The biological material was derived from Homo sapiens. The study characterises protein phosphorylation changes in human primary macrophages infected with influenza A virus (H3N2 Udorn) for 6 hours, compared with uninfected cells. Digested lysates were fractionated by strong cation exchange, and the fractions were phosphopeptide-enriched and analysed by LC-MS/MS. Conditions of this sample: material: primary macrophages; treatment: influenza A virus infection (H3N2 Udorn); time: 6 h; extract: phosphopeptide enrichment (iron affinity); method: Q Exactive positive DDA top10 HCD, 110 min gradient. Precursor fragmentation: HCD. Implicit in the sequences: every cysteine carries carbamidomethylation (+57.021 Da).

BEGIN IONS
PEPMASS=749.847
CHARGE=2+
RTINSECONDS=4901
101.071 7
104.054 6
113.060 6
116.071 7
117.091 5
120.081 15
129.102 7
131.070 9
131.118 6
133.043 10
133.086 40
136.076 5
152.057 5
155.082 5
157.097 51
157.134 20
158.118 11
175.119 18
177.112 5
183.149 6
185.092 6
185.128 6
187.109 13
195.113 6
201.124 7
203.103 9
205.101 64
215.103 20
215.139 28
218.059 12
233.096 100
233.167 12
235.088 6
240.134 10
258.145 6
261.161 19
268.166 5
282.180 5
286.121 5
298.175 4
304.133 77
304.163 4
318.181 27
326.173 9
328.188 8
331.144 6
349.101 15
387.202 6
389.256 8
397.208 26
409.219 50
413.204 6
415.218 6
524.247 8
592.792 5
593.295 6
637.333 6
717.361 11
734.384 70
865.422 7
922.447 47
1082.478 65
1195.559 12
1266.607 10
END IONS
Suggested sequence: TMAICGMPLDSFR (prob. 99%)
Mods: only the fixed ones; Share of listed intensity explained: 61%; Cleavages seen: 10 of 12; From protein: Sodium-dependent phosphate transporter 1 (SLC20A1, Q8WUM9); Residues: 422-434; Neutral mass: 1497.679 Da; Order not fixed by the main ion series: T1-M2, S11-F12
Peak assignments: [(175.12, "y1"), (409.22, "y3"), (524.25, "y4"), (637.33, "y5"), (734.38, "y6"), (865.42, "y7"), (922.45, "y8"), (1082.48, "y9"), (1195.56, "y10"), (1266.61, "y11"), (233.10, "b2"), (304.13, "b3"), (717.36, "y6-NH3"), (286.12, "b3-H2O"), (205.10, "a2"), (157.13, "internal-AI-CO"), (185.13, "internal-AI"), (218.06, "internal-CG"), (326.17, "internal-PLD"), (331.14, "internal-ICG"), (349.10, "internal-CGM"), (413.20, "internal-PLDS"), (104.05, "Imm-M"), (120.08, "Imm-F"), (133.04, "Imm-C(cam)")]